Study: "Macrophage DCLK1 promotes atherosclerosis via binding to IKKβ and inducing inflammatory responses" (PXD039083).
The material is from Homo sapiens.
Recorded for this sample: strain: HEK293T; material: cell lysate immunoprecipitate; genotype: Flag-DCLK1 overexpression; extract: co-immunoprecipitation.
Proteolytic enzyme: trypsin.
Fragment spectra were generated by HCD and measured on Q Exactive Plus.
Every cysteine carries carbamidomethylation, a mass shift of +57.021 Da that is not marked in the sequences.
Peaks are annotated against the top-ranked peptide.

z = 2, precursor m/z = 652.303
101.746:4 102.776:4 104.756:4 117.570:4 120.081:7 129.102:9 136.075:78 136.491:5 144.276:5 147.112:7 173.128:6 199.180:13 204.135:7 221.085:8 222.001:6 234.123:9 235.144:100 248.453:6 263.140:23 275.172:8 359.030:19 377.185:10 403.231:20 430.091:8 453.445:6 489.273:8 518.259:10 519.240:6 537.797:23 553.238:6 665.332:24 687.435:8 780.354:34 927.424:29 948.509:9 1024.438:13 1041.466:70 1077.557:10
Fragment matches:
| m/z | ion |
|---|---|
| 120.081 | imm. F |
| 129.102 | y1-H2O |
| 136.075 | imm. Y |
| 147.112 | y1 |
| 235.144 | a2 |
| 263.140 | b2 |
| 275.172 | y2 |
| 377.185 | b3 |
| 403.231 | y4 |
| 518.259 | y5 |
| 665.332 | y6 |
| 780.354 | y7 |
| 927.424 | y8 |
| 1024.438 | y9-NH3 |
| 1041.466 | y9 |
Proposed peptide: YVNFDFDGAQK [very strong, 99%]
PTMs: none | Chemical formula: C60H82N14O19 | Share of listed intensity explained: 71% | Bonds covered: 8 of 10 | Protein match: Eukaryotic translation initiation factor 3 subunit E (EIF3E, P60228) | Residues: 300-310 | Organism: Homo sapiens | Precursor neutral mass: 1302.591 Da | Order taken from the database: Y1-V2, G8-A9